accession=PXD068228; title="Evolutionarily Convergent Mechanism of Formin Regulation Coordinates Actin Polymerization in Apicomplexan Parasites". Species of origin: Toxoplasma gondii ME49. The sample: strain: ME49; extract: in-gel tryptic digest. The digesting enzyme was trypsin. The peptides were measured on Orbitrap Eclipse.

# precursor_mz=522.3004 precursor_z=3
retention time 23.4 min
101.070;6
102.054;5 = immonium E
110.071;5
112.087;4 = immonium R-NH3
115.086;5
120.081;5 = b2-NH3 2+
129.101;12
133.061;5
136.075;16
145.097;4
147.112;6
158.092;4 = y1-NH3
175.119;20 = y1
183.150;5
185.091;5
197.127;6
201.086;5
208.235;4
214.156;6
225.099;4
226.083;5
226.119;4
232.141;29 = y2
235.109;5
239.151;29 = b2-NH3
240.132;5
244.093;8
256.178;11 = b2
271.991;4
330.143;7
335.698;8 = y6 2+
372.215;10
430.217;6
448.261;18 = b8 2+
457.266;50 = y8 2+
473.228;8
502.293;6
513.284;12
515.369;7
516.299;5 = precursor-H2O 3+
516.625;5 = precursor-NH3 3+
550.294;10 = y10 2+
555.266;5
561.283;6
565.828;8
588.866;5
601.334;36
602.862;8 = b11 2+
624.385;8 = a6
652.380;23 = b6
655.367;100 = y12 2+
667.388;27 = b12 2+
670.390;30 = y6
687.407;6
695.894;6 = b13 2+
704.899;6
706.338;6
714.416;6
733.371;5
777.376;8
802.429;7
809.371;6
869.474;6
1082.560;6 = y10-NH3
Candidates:
- VRPIGESRPLVEGR: 99%
Molecular formula: C67H117N23O20; Monoisotopic mass: 1563.8845 Da; Cleavages seen: 7 of 13; Source protein: Zinc finger (CCCH type) motif-containing protein (TGME49_202900, S8F973); Neutral mass: 1563.879 Da